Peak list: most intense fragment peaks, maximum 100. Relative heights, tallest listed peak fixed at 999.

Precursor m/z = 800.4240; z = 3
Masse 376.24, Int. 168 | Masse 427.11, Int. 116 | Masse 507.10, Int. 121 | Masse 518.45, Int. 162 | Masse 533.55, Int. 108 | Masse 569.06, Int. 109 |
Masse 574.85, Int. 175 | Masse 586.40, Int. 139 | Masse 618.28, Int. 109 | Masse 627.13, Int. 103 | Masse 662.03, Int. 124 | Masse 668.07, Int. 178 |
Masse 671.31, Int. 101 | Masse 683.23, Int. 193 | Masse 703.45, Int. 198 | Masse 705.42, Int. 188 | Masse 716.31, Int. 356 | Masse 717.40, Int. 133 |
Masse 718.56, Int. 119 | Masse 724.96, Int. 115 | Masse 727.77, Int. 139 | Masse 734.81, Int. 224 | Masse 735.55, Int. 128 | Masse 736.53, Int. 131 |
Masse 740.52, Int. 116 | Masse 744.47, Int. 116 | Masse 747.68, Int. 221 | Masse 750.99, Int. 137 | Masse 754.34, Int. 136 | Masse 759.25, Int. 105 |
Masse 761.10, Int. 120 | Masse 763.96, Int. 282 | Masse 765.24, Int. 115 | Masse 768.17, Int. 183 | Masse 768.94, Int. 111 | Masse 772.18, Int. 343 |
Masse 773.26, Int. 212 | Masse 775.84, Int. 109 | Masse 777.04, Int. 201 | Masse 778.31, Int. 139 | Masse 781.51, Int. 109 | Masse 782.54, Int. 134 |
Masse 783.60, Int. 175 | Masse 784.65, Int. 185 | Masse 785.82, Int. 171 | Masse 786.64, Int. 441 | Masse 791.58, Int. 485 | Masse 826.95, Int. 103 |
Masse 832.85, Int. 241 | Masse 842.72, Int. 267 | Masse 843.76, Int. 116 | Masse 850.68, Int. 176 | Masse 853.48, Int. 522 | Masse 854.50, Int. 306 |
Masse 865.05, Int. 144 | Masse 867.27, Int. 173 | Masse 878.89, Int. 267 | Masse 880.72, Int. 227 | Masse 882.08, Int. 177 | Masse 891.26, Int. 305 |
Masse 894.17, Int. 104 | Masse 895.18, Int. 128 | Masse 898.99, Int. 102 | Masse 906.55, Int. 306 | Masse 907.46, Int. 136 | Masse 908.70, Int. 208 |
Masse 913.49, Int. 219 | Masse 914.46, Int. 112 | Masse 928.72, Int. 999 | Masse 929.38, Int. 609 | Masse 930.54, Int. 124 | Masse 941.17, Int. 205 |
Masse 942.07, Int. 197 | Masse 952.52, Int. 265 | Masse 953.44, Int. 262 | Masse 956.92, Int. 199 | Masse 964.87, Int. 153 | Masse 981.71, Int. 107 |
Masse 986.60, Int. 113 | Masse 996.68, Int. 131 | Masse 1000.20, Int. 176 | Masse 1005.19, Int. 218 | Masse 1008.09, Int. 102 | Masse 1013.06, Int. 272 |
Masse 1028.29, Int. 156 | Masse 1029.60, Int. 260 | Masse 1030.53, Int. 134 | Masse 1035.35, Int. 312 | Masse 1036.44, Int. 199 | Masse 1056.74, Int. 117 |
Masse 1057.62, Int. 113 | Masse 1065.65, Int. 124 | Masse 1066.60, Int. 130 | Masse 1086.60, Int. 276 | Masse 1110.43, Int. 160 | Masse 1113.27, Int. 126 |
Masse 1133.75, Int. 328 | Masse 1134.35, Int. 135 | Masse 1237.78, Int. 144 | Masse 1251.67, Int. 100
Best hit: [+229.1629]-VDMTTEEIDALVHWEIIR
Reliability: 99%
Other candidates: none
Modified residues: a TMT 6/10/11-plex tag on the N-terminus
Chemical formula: C104[13C]4H172N25[15N]O33S
Monoisotopic mass: 2398.2405 Da
Backbone bonds with an ion: 11 of 17
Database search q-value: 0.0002
Protein match: Methionine aminopeptidase 1D, mitochondrial (Metap1d, Q9CPW9)
Species: Mus musculus
Observed mass: 2398.250 Da
Residues the ladder does not order: V1-E6, W14-E15
Peaks accounted for: 569.06 (y9(2+)) | 668.07 (b10(2+)) | 716.31 (y5) | 717.40 (y5 13C) | 747.68 (y12(2+)) | 853.48 (y6) | 854.50 (y6 13C) | 906.55 (b6) | 907.46 (b6 13C) | 952.52 (y7) | 1000.20 (b15(2+)) | 1035.35 (b7) | 1036.44 (b7 13C) | 1056.74 (b16(2+)) | 1065.65 (y8) | 1113.27 (b17(2+)) | 1251.67 (y10)

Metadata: The sample under study is from Mus musculus. Digestion: trypsin. Fragment spectra were generated by CID and measured on LTQ Orbitrap Velos. Fragment tolerance: 0.5 m/z.